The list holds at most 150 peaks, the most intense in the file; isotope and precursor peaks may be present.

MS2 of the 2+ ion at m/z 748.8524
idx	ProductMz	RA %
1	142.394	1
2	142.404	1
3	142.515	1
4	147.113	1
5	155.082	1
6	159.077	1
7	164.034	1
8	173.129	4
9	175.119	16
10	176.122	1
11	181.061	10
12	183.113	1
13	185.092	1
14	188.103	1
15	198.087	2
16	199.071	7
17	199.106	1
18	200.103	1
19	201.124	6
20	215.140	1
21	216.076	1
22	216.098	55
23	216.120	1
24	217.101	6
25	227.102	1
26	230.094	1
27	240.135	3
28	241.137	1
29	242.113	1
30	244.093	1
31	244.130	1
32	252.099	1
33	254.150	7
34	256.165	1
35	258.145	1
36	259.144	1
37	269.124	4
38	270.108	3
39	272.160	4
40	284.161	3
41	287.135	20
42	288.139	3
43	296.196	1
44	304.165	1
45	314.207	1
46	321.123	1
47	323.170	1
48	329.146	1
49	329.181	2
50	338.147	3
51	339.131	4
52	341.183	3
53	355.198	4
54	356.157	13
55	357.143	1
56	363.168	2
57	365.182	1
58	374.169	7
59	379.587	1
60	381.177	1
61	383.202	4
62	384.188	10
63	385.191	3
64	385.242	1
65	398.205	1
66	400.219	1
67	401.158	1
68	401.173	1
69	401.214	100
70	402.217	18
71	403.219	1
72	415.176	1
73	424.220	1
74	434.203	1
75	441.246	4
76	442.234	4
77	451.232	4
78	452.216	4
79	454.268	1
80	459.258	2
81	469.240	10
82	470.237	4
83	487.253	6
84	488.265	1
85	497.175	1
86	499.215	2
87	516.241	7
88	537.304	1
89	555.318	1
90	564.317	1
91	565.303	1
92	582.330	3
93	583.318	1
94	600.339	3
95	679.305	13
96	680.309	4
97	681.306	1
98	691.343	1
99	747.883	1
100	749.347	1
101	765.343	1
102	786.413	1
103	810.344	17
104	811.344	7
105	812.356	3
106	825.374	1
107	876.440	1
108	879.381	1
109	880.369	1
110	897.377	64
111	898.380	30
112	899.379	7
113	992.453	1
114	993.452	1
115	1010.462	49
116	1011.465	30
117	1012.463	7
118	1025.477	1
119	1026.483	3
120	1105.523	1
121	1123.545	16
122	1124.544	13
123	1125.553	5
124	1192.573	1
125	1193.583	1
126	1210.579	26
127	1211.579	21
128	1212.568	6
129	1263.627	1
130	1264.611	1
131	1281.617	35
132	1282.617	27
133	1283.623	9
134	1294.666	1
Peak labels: 159.077: internal AS, 173.129: internal SL-CO, 175.119: y1, 176.122: y1 13C, 183.113: internal SL-H2O, 188.103: a2, 198.087: b2-H2O, 199.071: b2-NH3, 199.106: internal PE-CO, 200.103: internal QA, 201.124: internal SL, 216.098: b2, 217.101: b2 13C, 227.102: internal PE, 254.150: internal ASL-H2O, 259.144: a3, 269.124: b3-H2O, 270.108: b3-NH3, 272.160: internal ASL, 287.135: b3, 288.139: b3 13C, 296.196: internal SLL-H2O, 304.165: y2, 314.207: internal SLL, 356.157: b4-H2O, 357.143: b4-NH3, 374.169: b4, 383.202: y3-H2O, 384.188: y3-NH3, 385.191: y3-NH3 13C, 385.242: internal ASLL, 400.219: internal QASL, 401.214: y3, 402.217: y3 13C, 403.219: y3 13C2, 459.258: a5, 469.240: b5-H2O, 487.253: b5, 499.215: y4-NH3, 516.241: y4, 582.330: b6-H2O, 600.339: b6, 679.305: y5, 680.309: y5 13C, 681.306: y5 13C2, 810.344: y6, 811.344: y6 13C, 897.377: y7, 898.380: y7 13C, 899.379: y7 13C2, 992.453: y8-H2O, 1010.462: y8, 1011.465: y8 13C, 1012.463: y8 13C2, 1123.545: y9, 1124.544: y9 13C, 1125.553: y9 13C2, 1192.573: y10-H2O, 1193.583: y10-H2O 13C, 1210.579: y10, 1211.579: y10 13C, 1281.617: y11, 1282.617: y11 13C, 1283.623: y11 13C2
First choice: SQASLLSMYDPER, 90%
Modifications: none
Elemental formula: C63H101N17O23S
Precursor error: -5.0 ppm
Intensity explained: 86%
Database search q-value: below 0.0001
Source protein: Molybdopterin oxidoreductase (B9G79_10835, A0A1Z3N9A3)
Protein positions: 150-162
Species: Bdellovibrio bacteriovorus
Measured neutral mass: 1495.690 Da

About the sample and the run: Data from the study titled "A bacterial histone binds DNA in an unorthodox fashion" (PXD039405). Experimental condition: organism: Bdellovibrio bacteriovorus; material: cells; extract: whole cell extract; method: Q Exactive, HCD, 120 min gradient. Digestion protease: trypsin. Peptides were fragmented with HCD.